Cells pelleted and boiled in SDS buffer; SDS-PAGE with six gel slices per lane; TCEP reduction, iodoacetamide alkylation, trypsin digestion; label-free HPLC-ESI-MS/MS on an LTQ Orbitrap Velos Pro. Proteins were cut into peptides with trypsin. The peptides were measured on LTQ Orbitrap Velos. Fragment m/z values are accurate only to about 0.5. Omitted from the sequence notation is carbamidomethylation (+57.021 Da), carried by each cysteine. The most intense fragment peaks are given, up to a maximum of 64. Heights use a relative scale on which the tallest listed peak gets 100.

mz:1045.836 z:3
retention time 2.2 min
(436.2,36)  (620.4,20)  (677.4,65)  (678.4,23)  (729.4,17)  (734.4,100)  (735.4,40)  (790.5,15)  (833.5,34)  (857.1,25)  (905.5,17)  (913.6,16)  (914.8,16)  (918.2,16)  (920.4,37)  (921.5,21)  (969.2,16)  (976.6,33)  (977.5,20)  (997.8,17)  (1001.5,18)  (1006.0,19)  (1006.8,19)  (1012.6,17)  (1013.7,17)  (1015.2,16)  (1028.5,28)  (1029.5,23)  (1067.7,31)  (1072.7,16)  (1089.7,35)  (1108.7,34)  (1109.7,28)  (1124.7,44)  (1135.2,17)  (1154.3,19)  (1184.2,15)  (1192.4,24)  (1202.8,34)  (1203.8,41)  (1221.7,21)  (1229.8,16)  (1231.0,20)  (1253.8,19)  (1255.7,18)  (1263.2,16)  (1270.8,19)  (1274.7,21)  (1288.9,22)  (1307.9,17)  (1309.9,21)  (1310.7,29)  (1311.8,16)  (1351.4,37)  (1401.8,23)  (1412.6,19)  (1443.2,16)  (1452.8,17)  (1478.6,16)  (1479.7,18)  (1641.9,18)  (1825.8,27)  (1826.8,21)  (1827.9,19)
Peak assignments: 436.2 (y4); 620.4 (y6); 677.4 (y7); 734.4 (y8); 833.5 (y9); 920.4 (y10); 1067.7 (y11); 1124.7 (y12); 1253.8 (y13); 1310.7 (y14); 1478.6 (b15); 1641.9 (b16); 857.1 (b17++); 1825.8 (b18); 913.6 (b18++); 1006.8 (b20++); 1108.7 (b22++); 678.4 (y7 iso1); 735.4 (y8 iso1); 921.5 (y10 iso1); 1311.8 (y14 iso1); 1826.8 (b18 iso1)
First choice: SLLNQN(deam)GDGYGGSLTYAIGEGFSVGGAITTSK - weak; SLLN(deam)QNGDGYGGSLTYAIGEGFSVGGAITTSK - very weak; SLLNQ(deam)NGDGYGGSLTYAIGEGFSVGGAITTSK - very weak
Precursor neutral mass: 3134.486 Da